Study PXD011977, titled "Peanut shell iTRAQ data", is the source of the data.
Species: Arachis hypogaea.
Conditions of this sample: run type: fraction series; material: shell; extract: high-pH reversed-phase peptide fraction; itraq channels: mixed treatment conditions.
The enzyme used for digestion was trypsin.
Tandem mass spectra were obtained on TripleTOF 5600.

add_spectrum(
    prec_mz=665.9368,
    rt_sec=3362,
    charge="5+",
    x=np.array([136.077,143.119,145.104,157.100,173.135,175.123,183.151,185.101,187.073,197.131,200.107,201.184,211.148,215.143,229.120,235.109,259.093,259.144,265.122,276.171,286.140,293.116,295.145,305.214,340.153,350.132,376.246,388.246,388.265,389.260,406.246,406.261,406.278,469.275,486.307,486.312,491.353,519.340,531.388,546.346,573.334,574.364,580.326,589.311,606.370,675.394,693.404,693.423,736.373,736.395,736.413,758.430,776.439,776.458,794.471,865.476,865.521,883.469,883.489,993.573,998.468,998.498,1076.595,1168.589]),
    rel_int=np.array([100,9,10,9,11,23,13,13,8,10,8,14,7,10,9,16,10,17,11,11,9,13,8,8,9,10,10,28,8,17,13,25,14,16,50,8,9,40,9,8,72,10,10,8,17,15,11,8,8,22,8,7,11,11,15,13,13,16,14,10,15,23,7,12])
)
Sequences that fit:
- (itraq8)-TLSSTAQTTIEIDSLYEGIDFYSPITR: 90%
Calculated mass: 3324.6920 Da | Precursor mass error: -13.3 ppm | Backbone bonds with an ion: 12 of 26 | Measured neutral mass: 3324.648 Da
Peaks accounted for: y2 at 276.171; y4 at 486.307; y5 at 573.334; y6 at 736.395; y7 at 883.469; y8 at 998.498; y10 at 1168.589; b1 at 406.261; b2 at 519.340; b3 at 606.370; b4 at 693.404; b5 at 794.471; y2-NH3 at 259.144; y4-NH3 at 469.275; b4-H2O at 675.394; b5-H2O at 776.439; b8-H2O at 1076.595; a2 at 491.353; internal EG at 187.073; internal ID at 229.120; internal GID at 286.140; internal YEG at 350.132; imm. Y at 136.077; intact tag at 305.214